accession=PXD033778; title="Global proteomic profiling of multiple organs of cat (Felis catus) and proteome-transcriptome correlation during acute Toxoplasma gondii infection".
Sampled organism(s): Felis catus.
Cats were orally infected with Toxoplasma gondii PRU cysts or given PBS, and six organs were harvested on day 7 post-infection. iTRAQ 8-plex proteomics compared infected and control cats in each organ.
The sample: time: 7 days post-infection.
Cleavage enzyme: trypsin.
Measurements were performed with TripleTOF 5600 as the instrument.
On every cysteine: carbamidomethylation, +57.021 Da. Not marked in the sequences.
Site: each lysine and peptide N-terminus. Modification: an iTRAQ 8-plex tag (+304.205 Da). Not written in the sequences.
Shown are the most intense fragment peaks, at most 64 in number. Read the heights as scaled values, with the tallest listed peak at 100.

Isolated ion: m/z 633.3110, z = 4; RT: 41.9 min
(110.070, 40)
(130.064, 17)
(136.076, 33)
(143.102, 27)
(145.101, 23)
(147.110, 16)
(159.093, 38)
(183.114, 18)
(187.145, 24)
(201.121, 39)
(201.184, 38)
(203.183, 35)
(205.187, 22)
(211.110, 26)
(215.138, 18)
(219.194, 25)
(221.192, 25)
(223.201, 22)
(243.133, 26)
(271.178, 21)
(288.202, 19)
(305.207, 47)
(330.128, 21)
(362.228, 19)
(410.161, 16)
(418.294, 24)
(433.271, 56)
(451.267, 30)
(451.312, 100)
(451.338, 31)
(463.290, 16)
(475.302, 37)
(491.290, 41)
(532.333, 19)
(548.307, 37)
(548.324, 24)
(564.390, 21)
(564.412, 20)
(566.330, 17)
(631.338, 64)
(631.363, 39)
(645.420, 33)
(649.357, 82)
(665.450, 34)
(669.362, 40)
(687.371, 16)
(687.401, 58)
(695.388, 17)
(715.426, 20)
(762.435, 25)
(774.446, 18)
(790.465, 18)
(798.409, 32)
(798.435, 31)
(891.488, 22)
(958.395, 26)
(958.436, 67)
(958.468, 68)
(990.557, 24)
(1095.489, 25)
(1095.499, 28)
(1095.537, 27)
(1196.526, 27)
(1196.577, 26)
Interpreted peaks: 288.202 y2 +LR | 451.267 y3 +Y | 669.362 y5 +FA | 798.409 y6 +E | 958.436 y7 +C | 1095.499 y8 +H | 1196.526 y9 +T | 491.290 b1 +W | 548.307 b2 +G | 649.357 b3 +T | 762.435 b4 +I | 891.488 b5 +E | 990.557 b6 +V | 271.178 y2-NH3 | 631.338 b3-H2O | 463.290 a1 | 110.070 immonium H | 136.076 immonium Y | 159.093 immonium W
Candidates, best first:
1. WGTIEVENTTHCEFAYLR (99%)
Elemental formula: C106[13C]7H168N29[15N]O34S; Calculated monoisotopic mass: 2529.2265 Da; Precursor mass error: -4.6 ppm; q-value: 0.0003; Source protein: Septin-type G domain-containing protein (SEPTIN9, A0ABI8A1R4); Position in protein: 588-605; Organism: Felis catus; Observed mass: 2529.215 Da; Stretches of unproven order: E7-T9, F14-A15, L17-R18